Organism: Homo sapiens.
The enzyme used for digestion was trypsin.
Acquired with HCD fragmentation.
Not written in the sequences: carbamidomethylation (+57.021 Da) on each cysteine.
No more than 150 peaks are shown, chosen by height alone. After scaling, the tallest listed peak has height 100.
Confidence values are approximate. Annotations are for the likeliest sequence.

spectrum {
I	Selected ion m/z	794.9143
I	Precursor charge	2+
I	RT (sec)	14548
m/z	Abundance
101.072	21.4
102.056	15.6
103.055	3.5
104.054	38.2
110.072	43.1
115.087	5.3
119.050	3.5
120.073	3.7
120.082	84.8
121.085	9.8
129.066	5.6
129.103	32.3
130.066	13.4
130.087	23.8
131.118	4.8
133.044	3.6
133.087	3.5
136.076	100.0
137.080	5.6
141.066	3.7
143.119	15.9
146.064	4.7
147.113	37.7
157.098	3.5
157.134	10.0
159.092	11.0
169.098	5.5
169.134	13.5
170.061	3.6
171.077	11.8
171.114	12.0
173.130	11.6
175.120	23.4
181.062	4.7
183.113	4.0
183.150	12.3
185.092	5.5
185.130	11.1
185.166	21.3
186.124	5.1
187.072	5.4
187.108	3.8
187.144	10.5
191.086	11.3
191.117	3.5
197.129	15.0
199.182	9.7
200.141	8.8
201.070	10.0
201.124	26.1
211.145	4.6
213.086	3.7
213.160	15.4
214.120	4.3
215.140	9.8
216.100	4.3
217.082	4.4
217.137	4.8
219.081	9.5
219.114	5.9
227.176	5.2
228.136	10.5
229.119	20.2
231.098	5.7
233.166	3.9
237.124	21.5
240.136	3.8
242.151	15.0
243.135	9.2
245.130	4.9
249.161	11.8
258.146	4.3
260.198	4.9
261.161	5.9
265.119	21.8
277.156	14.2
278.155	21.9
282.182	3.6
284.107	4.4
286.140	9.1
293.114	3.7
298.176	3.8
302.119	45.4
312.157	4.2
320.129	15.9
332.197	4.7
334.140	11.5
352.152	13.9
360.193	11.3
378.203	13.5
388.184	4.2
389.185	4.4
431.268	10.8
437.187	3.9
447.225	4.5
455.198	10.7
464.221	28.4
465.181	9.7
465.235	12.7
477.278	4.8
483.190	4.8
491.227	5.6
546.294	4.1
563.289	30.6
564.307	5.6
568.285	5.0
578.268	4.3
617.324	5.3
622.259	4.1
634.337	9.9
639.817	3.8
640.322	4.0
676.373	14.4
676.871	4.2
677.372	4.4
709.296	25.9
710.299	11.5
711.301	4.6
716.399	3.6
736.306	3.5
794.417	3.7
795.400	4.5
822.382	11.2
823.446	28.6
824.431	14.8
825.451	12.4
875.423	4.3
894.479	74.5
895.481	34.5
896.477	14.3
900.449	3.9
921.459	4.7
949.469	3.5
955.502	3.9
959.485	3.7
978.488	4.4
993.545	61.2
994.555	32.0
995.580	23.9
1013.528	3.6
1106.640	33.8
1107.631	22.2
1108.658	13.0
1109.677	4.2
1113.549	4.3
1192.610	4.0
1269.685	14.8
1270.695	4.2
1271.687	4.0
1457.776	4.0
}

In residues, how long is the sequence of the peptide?
It contains 14 residues.

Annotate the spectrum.
147.113 → y1 +K
278.155 → y2 +M
464.221 → y4 +GE
563.289 → y5 +V
676.373 → y6 +I
823.446 → y7 +F
894.479 → y8 +A
993.545 → y9 +V
1106.640 → y10 +L
1457.776 → y13 +STY
219.081 → b2 +MS
320.129 → b3 +T
483.190 → b4 +Y
129.103 → y1-H2O
130.087 → y1-NH3
389.185 → y3-H2O
201.070 → b2-H2O
302.119 → b3-H2O
465.181 → b4-H2O
578.268 → b5-H2O
191.086 → a2
455.198 → a4
143.119 → VA-CO internal
157.098 → VG internal
171.114 → VA internal
185.166 → LV-CO internal
187.072 → GE internal
191.117 → AF-CO internal
213.160 → LV internal
219.114 → AF internal
233.166 → FI-CO internal
237.124 → TY-CO internal
249.161 → YL-CO internal
261.161 → FI internal
265.119 → TY internal
277.156 → YL internal
286.140 → VGE internal
332.197 → AFI internal
334.140 → STY-H2O internal
352.152 → STY internal
360.193 → TYL-H2O internal
378.203 → TYL internal
431.268 → LVAF internal
465.235 → STYL internal
102.056 → imm E
104.054 → imm M
120.082 → imm F
136.076 → imm Y
121.085 → imm F 13C
137.080 → imm Y 13C
677.372 → y6 13C
895.481 → y8 13C
896.477 → y8 13C2
994.555 → y9 13C

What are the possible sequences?
MSTYLVAFIVGEMK
How sure: high